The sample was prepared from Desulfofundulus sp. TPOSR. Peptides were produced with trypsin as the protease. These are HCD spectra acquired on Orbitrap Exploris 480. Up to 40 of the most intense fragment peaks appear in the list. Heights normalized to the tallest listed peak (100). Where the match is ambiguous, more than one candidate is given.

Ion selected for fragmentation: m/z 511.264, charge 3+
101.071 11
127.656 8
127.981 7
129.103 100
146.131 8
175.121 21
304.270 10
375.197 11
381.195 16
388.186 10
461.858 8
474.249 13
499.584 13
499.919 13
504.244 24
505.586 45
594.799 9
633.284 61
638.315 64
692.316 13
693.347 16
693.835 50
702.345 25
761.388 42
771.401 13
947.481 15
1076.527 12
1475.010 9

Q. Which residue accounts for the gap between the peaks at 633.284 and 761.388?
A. The gap comes to 128.104. The residue that fits is lysine (K), residue mass 128.095.

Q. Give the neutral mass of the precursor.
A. By the relation M = (m/z − 1.00728) × 3, M is 1530.770 Da.

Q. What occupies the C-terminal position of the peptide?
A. Arginine (R).

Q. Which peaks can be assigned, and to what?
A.
mz,ion
101.071,imm Q
175.121,y1
375.197,y3
381.195,y6++
474.249,y8++
504.244,y4
505.586,prec-NH3+++
633.284,y5
638.315,y11++
693.347,y12-H2O++
693.835,y12-NH3++
702.345,y12++
761.388,y6
771.401,b7
947.481,y8
1076.527,y9

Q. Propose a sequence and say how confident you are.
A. KQAQESVKEEAER, confident

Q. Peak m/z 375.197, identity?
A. m/z 375.197 is labelled y3, which refers to the last 3 residues (AER), charge 1+.

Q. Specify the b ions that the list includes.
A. b7.

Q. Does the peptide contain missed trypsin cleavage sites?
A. The missed-cleavage count is 2, with no cut after K1 and K8.

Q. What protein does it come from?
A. Small ribosomal subunit protein uS2 (rpsB, A0A6N7IQY3, Desulfofundulus thermobenzoicus), residues 74 to 86 (other genes whose proteins hold it: 1).